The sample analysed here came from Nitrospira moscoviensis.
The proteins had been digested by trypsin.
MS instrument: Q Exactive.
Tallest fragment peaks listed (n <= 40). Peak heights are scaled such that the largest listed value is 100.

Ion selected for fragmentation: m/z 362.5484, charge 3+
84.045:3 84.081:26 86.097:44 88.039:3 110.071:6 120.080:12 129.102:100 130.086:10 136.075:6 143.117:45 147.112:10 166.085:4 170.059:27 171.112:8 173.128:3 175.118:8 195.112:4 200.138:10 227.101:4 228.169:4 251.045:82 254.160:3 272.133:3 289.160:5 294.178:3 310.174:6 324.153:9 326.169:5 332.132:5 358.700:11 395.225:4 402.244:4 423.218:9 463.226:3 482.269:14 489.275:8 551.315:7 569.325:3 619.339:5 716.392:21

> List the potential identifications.
AVAKPPEVKF [0.99]

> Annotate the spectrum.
{"a2": 143.117, "imm(K-NH3)": 84.081, "y6": 716.392, "imm(F)": 120.080, "y6 2+": 358.700, "internal PPE": 324.153, "internal PPEV": 423.218, "b2": 171.112, "internal PPEVK": 551.315, "y5 2+": 310.174, "y5": 619.339, "internal PEV": 326.169, "y1": 166.085, "y2": 294.178, "imm(E-H2O)": 84.045}